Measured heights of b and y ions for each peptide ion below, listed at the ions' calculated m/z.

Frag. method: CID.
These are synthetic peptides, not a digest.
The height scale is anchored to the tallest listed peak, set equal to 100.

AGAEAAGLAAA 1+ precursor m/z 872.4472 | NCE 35
400.183	1	b5
471.220	4	b6
473.272	2	y6
528.241	2	b7
544.309	2	y7
641.325	29	b8
712.362	72	b9
783.400	100	b10

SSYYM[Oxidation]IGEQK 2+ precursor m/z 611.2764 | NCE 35
275.171	8	y2
338.135	6	b3
404.214	10	y3
442.713	5	y7^2
461.235	48	y4
501.198	5	b4
524.244	100	y8^2
567.760	7	y9^2
574.320	33	y5
648.233	11	b5
721.355	34	y6
761.317	19	b6
818.339	10	b7
884.418	49	y7
947.382	9	b8
1047.482	15	y8
1075.440	8	b9

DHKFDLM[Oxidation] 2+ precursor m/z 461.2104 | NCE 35
166.053	41	y1
253.093	73	b2
279.137	31	y2
378.687	14	b6^2
381.188	8	b3
394.164	7	y3
403.697	100	y6^2
528.257	13	b4
541.233	13	y4
643.283	29	b5
669.328	95	y5
756.367	52	b6

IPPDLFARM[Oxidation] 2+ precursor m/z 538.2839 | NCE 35
211.144	8	b2
393.191	2	y3
423.224	2	b4
433.215	13	y7^2
455.761	1	b8^2
481.742	100	y8^2
653.344	3	y5
865.424	43	y7
910.515	1	b8

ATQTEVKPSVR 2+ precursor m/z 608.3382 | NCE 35
301.151	2	b3
343.221	2	y6^2
361.219	2	y3
402.198	6	b4
407.743	1	y7^2
458.272	100	y4
522.296	26	y9^2
531.241	10	b5
572.820	17	y10^2
586.367	51	y5
630.309	10	b6
685.436	58	y6
758.404	2	b7
814.478	26	y7
855.457	1	b8
915.526	34	y8
1041.557	4	b10
1043.584	3	y9

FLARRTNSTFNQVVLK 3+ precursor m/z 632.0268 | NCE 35
260.197	6	y2
359.265	3	y3
458.334	2	y4
473.764	2	b8^2
474.779	5	y8^2
488.298	3	b4
524.288	8	b9^2
575.317	3	y10^2
586.392	3	y5
597.823	5	b10^2
654.844	13	b11^2
700.435	3	y6
703.891	3	y12^2
718.873	59	b12^2
768.408	70	b13^2
817.460	2	y14^2
817.942	100	b14^2
847.504	3	y7
874.484	65	b15^2

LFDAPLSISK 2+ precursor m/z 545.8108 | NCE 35
234.145	6	y2
261.160	26	b2
347.229	1	y3
376.187	18	b3
434.261	3	y4
447.224	17	b4
489.269	5	y9^2
644.398	41	y6
657.361	1	b6
715.435	17	y7
830.462	100	y8
857.477	2	b8
977.530	5	y9